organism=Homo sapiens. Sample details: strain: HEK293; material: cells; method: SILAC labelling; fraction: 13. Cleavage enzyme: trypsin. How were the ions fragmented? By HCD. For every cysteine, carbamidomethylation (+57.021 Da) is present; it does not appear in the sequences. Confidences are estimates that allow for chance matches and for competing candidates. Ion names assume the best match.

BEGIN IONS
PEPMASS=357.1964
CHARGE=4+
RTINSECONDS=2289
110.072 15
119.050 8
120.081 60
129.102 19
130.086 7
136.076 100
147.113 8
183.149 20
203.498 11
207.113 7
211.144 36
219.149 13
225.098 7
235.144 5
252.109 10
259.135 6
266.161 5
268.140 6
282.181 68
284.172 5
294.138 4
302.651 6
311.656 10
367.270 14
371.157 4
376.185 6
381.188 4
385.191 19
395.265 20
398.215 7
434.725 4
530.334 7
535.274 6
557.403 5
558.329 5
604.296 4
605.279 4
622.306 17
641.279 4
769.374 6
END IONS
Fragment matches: 147.113 y1+, 284.172 y2+, 398.215 y3+, 535.274 y4+, 268.140 y4++, 622.306 y5+, 311.656 y5++, 769.374 y6+, 385.191 y6++, 434.725 y7++, 211.144 b2+, 282.181 b3+, 395.265 b4+, 558.329 b5+, 129.102 y1-H2O+, 130.086 y1-NH3+, 266.161 y2-H2O+, 381.188 y3-NH3+, 604.296 y5-H2O+, 605.279 y5-NH3+, 302.651 y5-H2O++, 376.185 y6-H2O++, 183.149 a2+, 367.270 a4+, 530.334 a5+, 225.098 SH internal, 252.109 HN internal, 110.072 imm(H), 120.081 imm(F), 136.076 imm(Y)
Interpretation: PLALYVFSHNHK
Estimated confidence: high, 99%
Chemical formula: C68H100N18O16; Mass error: +0.0 ppm; Bonds covered: 10 of 11; Protein match: Aldehyde dehydrogenase family 3 member A2 (ALDH3A2, P51648); Position in protein: 358-369; Protein's organism: Homo sapiens; Measured neutral mass: 1424.756 Da; Order taken from the database: P1-L2